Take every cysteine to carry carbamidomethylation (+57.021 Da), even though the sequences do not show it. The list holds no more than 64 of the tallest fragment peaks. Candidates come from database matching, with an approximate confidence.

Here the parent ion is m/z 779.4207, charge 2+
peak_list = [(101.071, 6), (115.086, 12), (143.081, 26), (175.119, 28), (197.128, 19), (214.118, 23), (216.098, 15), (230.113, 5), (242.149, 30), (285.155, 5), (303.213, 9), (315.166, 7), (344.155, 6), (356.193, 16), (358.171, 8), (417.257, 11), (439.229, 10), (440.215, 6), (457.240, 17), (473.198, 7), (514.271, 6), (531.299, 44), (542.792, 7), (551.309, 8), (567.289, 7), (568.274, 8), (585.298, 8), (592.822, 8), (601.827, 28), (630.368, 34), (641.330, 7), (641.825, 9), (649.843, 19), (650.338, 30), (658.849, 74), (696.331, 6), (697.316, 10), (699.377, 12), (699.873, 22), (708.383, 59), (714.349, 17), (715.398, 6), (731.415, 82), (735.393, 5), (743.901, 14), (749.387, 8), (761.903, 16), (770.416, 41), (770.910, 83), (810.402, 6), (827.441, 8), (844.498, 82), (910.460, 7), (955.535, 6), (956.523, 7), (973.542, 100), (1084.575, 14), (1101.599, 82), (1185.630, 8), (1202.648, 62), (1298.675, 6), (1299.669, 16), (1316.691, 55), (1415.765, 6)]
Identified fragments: y1 = 175.119 | y2 = 303.213 | y3 = 417.257 | y4 = 531.299 | y5 = 630.368 | y6 = 731.415 | y7 = 844.498 | y8 = 973.542 | y9 = 1101.599 | y9(2+) = 551.309 | y10 = 1202.648 | y10(2+) = 601.827 | y11 = 1316.691 | y11(2+) = 658.849 | y12 = 1415.765 | y12(2+) = 708.383 | y13(2+) = 743.901 | b2 = 143.081 | b3 = 242.149 | b4 = 356.193 | b5 = 457.240 | b6 = 585.298 | y4-NH3 = 514.271 | y8-H2O = 955.535 | y8-NH3 = 956.523 | y9-NH3 = 1084.575 | y9-NH3(2+) = 542.792 | y10-NH3 = 1185.630 | y10-H2O(2+) = 592.822 | y11-H2O = 1298.675 | y11-NH3 = 1299.669 | y11-H2O(2+) = 649.843 | y11-NH3(2+) = 650.338 | y12-H2O(2+) = 699.377 | y12-NH3(2+) = 699.873 | y13-NH3(2+) = 735.393 | b5-H2O = 439.229 | b5-NH3 = 440.215 | b6-H2O = 567.289 | b6-NH3 = 568.274 | b7-H2O = 696.331 | b7-NH3 = 697.316 | b8-NH3 = 810.402 | b9-H2O = 910.460 | a2 = 115.086 | precursor-H2O(2+) = 770.416 | precursor-NH3(2+) = 770.910 | int. VN = 214.118 | int. NT = 216.098 | int. TQ = 230.113 | int. AVN = 285.155 | int. VNT = 315.166 | int. NTQ = 344.155 | int. NTQE = 473.198 | Imm-Q = 101.071
ID: AAVNTQELTVNNKR
P(correct): 99%
PTMs: none
Formula: C64H112N22O23
Precursor mass error: -0.1 ppm
Matched intensity: 93%
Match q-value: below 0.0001
Residues the ladder does not order: none

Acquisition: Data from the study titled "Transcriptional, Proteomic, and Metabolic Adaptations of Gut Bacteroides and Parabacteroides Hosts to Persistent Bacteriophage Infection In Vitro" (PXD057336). Protein digestion was performed with trypsin. Peptides were fragmented with HCD and the spectra were recorded on Orbitrap Exploris 480.